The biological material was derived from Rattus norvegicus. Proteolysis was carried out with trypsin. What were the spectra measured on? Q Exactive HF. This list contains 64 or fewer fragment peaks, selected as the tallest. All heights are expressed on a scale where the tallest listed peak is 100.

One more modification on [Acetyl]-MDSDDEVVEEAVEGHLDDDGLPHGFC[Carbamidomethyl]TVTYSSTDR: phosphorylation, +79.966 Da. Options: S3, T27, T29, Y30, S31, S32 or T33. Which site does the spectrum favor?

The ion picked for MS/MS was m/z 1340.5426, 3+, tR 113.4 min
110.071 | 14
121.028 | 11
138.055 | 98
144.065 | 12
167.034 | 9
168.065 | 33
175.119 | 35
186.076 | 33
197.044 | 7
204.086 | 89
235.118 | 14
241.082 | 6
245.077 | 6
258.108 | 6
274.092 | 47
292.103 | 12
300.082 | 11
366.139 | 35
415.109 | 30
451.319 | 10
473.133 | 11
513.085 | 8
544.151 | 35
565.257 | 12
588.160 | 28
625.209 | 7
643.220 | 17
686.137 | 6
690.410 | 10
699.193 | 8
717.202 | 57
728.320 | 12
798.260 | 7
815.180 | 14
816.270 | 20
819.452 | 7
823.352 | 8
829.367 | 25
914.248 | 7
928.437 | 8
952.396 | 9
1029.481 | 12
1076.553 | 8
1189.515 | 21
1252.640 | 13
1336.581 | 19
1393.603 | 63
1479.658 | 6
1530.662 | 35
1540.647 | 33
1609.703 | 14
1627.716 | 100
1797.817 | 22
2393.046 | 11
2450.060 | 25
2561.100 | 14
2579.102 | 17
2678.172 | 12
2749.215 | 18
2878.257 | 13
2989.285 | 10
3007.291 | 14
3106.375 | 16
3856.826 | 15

[Acetyl]-MDS[Phospho]DDEVVEEAVEGHLDDDGLPHGFC[Carbamidomethyl]TVTYSSTDR, modified at S3. On the basis of y12+ at 1393.603, y13+ at 1530.662 and y14+ at 1627.716, the site that fits is S3, not T27. For y12+ at 1393.603, y13+ at 1530.662 and y14+ at 1627.716, S3 gives a match and placement on T29 gives none. What is seen for y12+ at 1393.603, y13+ at 1530.662 and y14+ at 1627.716 fits S3 and does not fit Y30.

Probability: 99%
Peak annotations: 1627.716 [y14+], 1393.603 [y12+], 717.202 [b6-H3PO4+], 1530.662 [y13+], 175.119 [y1+], 588.160 [b5-H3PO4+], 829.367 [y7+], 2450.060 [y22+], 1797.817 [y16+], 1189.515 [y10+], 816.270 [b7-H3PO4+], 1336.581 [y11+], 2749.215 [y25+], 2579.102 [y23+], 3106.375 [y28+], 110.071 [immonium H], 235.118 [internal PH], 815.180 [b6+], 3007.291 [y27+], 1609.703 [y14-H2O+], 2561.100 [y23-H2O+], 2878.257 [y26+], 2678.172 [y24+], 728.320 [y6+], 1029.481 [y9+], 565.257 [y5+], 473.133 [b4-H3PO4+], 2393.046 [y21+], 2989.285 [y27-H2O+], 928.437 [y8+], 513.085 [internal DS[Phospho]DD], 914.248 [b7+], 686.137 [b5+], 245.077 [internal DE]